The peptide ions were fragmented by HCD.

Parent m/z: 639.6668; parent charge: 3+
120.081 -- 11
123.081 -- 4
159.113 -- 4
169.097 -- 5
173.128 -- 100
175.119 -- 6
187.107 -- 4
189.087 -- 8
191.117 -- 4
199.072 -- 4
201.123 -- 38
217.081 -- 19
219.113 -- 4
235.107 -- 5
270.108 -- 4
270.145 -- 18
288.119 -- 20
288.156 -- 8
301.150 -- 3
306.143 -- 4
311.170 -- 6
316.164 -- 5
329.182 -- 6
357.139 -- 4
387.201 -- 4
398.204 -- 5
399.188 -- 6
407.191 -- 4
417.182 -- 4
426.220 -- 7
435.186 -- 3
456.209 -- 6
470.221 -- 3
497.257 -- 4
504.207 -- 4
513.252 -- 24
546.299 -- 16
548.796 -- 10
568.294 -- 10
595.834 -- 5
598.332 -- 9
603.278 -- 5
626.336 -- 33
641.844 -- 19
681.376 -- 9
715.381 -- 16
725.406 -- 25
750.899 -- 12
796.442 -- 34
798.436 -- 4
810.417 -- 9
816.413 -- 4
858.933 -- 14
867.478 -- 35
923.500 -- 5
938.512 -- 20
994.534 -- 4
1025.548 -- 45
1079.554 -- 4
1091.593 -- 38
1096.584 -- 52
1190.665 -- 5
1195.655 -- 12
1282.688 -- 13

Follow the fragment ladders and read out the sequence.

The neutral mass calculated from the precursor m/z 639.6668 and charge 3+ is 1915.979 Da.

Beginning at water plus a proton (19.018), read the y ions from the C-terminus:
y1 175.119: +156.101 = R
y3 426.220: +251.101 = perhaps H + N (order unknown)
y4 513.252: +87.032 = S
y5 626.336: +113.084 = L/I
y6 725.406: +99.070 = V
y7 796.442: +71.036 = A
y8 867.478: +71.036 = A
y9 938.512: +71.034 = A
y10 1025.548: +87.036 = S
y11 1096.584: +71.036 = A
y12 1195.655: +99.071 = V
y13 1282.688: +87.033 = S
The gap from the last y ion to the whole peptide (MH+) is 634.30, which corresponds to a gap of unknown composition

Take a proton (1.007) as the start and read the b series from the N-terminus:
b2 201.123: +200.116 = perhaps L/I + S, or T + V (order unknown)
b3 288.156: +87.033 = S

Between the cleavages of b 288.156 and y 1282.688, by the precursor mass: 347.15 = a gap of unknown composition

Combined: [200.116 Da]S[347.15 Da]SVASAAAVLS[251.101 Da]R. These steps give only the mass of each gap. Leu and Ile weigh the same, so both are written L.

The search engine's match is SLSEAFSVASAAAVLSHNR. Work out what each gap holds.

The gap of 200.116 is SL, calculated 200.116.
The gap of 347.15 is EAF, calculated 347.148.
The gap of 251.101 is HN, calculated 251.102.
The whole peptide comes to 1915.975 Da, against 1915.979 measured.

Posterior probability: 0.99
Marked peaks:
a2	173.128
y11	1096.584
y10	1025.548
b2	201.123
y8	867.478
y7	796.442
y5	626.336
y6	725.406
y4	513.252
y9	938.512
int(SEA)	288.119
y13(2+)	641.844
int(SE)	217.081
b3-H2O	270.145
y14(2+)	715.381
y17(2+)	858.933
y13	1282.688
y15(2+)	750.899
y12	1195.655
F immonium	120.081
y11(2+)	548.796
y12(2+)	598.332
b3	288.156
int(SE-CO)	189.087
y3	426.220
b4-H2O	399.188
y1	175.119
int(VASA)	329.182
int(SV-H2O)	169.097
int(FS)	235.107
int(SEA-H2O)	270.108
int(AFS)	306.143
int(AF-CO)	191.117
int(SE-H2O)	199.072
int(AF)	219.113
y11-NH3	1079.554
int(SV-CO)	159.113
int(SV)	187.107
int(SEAF)	435.186
b5-H2O	470.221
int(ASAA)	301.150